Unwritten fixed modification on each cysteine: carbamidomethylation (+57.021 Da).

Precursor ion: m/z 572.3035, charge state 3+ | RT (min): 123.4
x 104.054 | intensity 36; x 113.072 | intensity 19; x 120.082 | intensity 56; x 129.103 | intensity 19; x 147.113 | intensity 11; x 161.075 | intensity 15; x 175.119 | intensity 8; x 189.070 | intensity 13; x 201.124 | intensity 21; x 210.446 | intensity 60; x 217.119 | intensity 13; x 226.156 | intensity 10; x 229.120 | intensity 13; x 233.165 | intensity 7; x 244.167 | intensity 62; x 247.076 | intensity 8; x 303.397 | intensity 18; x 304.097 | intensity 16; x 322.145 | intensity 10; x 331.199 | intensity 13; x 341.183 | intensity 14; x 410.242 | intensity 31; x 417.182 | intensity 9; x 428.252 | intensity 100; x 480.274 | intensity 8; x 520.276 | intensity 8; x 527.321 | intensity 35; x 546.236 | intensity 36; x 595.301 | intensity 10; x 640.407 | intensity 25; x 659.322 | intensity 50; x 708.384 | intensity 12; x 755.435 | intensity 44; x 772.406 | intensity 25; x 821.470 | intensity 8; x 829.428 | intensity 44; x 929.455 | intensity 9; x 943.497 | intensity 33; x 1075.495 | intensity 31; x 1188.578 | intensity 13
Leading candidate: KGMNDLLGMDLVPSPK
Confidence: very high
Modified residues: none
Formula: C74H127N19O23S2
Calculated monoisotopic mass: 1713.8794 Da
Matched intensity: 74%
Bond coverage: 11 of 15
Protein: Cytochrome c oxidase subunit 5A, mitochondrial (COX5A, Q94514)
Location: 60-75
Species: Drosophila melanogaster
Residues the ladder does not order: K1-D5
Fragment annotation: imm M 104.054, y1-H2O 129.103, y1 147.113, GM-CO internal 161.075, GM internal 189.070, DL-CO internal 201.124, y2-H2O 226.156, DL internal 229.120, y2 244.167, MD internal 247.076, GMD internal 304.097, y3 331.199, y4-H2O 410.242, LGMD internal 417.182, y4 428.252, y10-NH3++ 520.276, y5 527.321, b5 546.236, y6 640.407, b6 659.322, y7 755.435, b7 772.406, b8 829.428, y9 943.497, b10 1075.495, b11 1188.578

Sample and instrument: The sample derives from Drosophila melanogaster. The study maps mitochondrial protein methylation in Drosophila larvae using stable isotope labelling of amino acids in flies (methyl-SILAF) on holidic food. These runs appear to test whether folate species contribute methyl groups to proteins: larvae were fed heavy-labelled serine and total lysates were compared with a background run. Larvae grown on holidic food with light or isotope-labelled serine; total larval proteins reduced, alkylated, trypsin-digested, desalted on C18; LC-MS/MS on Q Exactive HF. The proteins underwent trypsin digestion. Method used for fragmentation: HCD.